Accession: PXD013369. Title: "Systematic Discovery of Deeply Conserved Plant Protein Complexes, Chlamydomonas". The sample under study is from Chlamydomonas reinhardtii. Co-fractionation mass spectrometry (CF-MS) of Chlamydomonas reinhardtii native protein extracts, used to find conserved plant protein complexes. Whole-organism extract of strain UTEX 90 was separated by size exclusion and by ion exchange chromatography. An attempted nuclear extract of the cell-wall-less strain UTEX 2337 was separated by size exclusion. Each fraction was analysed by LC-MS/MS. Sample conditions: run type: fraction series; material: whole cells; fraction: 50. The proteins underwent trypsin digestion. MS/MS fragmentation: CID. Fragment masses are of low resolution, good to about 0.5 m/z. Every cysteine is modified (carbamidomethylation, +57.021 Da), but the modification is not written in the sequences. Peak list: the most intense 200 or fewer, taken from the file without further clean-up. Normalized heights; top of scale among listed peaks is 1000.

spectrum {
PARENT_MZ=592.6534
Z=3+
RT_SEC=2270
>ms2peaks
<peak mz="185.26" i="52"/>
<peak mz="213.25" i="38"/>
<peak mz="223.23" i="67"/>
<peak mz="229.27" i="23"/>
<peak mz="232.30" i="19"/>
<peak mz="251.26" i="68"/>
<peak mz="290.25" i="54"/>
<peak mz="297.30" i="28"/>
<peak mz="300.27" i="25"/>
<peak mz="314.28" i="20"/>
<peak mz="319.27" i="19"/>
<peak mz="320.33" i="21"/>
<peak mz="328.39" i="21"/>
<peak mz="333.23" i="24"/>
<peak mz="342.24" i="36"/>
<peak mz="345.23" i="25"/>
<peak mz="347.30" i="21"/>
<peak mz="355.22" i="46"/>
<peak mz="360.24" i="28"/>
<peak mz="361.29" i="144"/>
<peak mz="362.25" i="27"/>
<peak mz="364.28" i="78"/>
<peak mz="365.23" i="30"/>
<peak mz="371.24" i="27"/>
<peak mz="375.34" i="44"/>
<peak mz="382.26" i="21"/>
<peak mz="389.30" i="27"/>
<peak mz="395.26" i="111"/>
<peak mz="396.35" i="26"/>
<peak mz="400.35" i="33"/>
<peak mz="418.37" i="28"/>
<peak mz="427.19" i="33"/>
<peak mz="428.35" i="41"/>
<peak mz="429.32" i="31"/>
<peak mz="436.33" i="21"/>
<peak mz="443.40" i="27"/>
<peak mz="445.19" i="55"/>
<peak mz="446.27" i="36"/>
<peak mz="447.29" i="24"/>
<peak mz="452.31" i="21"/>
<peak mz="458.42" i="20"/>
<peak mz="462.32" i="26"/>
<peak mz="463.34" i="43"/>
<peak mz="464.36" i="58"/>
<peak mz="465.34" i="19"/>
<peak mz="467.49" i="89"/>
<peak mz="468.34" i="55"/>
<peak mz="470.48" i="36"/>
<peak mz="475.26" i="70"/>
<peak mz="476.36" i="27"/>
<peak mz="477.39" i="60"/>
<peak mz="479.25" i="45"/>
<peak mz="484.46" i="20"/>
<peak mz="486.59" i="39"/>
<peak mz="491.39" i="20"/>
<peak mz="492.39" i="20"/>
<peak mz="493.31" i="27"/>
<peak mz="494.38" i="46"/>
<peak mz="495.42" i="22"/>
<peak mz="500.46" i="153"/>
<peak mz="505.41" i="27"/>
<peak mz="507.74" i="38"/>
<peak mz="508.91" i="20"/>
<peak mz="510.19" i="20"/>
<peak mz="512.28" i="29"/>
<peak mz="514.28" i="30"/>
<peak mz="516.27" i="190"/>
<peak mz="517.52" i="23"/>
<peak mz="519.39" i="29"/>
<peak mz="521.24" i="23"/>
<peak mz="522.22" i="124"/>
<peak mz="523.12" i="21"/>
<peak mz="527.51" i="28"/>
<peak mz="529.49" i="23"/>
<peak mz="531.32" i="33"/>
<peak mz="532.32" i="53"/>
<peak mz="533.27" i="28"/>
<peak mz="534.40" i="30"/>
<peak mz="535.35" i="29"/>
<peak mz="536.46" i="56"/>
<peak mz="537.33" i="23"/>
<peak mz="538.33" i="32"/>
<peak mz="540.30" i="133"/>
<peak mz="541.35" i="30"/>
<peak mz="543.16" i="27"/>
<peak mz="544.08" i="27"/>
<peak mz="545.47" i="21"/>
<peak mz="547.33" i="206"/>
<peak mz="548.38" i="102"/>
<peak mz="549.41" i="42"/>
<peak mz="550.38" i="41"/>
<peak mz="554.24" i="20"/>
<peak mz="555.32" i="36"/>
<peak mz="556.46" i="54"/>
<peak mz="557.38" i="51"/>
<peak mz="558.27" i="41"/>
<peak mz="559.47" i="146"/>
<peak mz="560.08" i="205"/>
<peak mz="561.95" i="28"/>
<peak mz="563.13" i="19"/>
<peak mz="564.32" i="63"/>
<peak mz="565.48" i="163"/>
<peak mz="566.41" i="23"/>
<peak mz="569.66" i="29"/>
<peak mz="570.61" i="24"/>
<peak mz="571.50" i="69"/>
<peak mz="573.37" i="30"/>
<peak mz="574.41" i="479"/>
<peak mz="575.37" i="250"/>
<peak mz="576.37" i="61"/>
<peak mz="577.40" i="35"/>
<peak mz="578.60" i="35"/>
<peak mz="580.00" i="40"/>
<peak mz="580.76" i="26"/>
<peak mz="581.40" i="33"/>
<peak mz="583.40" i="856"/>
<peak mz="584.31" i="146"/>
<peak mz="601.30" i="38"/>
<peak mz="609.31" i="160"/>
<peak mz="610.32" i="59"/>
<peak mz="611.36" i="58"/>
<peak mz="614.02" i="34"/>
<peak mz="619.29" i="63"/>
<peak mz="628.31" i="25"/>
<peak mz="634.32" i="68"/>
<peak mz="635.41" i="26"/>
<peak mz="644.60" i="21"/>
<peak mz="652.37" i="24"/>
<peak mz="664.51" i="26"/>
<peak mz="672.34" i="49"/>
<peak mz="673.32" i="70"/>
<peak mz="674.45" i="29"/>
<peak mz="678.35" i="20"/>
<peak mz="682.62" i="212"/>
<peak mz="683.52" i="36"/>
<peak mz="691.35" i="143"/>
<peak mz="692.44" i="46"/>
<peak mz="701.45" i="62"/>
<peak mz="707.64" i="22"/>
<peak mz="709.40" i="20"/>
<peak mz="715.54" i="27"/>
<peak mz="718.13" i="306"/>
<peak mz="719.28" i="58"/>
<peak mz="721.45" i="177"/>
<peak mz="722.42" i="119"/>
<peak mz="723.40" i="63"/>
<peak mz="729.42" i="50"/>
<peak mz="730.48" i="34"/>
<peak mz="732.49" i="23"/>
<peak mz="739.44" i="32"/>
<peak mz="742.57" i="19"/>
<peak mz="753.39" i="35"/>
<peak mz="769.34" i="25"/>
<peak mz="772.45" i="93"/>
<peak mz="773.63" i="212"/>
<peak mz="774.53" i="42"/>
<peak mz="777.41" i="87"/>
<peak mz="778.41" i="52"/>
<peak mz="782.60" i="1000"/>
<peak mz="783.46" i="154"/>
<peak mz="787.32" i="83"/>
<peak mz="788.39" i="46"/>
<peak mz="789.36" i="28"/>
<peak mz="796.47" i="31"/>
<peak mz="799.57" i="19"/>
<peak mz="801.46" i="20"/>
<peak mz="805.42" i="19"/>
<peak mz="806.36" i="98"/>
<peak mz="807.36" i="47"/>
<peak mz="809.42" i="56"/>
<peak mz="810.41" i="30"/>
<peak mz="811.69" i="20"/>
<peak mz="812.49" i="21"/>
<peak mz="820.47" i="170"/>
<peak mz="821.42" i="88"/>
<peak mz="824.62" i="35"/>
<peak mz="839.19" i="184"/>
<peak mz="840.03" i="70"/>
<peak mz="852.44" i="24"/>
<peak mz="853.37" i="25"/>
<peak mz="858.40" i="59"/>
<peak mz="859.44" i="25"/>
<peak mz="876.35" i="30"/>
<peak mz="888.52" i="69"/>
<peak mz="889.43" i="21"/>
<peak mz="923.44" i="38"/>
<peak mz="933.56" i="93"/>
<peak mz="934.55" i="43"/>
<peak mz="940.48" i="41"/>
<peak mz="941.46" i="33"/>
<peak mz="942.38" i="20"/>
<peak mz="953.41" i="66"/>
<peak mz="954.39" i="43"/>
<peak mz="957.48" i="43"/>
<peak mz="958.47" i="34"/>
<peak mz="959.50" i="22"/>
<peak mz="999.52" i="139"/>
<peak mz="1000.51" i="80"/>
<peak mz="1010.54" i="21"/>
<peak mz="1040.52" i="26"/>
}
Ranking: {"VLEAHNIPYKFPYGK": 0.99}
Mods: none; Elemental formula: C86H126N20O21; Share of listed intensity explained: 34%; Bond coverage: 8 of 14; Neutral mass: 1774.938 Da; Order not shown by the fragments: H5-I7, P8-Y9, F11-Y13, G14-K15
Marked peaks: 739.44: y6; 999.52: y8; 500.46: y8^2; 682.62: y11^2; 718.13: y12^2; 782.60: y13^2; 839.19: y14^2; 213.25: b2; 342.24: b3; 777.41: b7; 583.40: b10^2; 787.32: b13^2; 721.45: y6-H2O; 773.63: y13-H2O^2; 395.26: b4-H2O; 574.41: b10-H2O^2; 522.22: y13^3 or a5; 396.35: b4-H2O+i; 778.41: b7+i; 1000.51: y8+i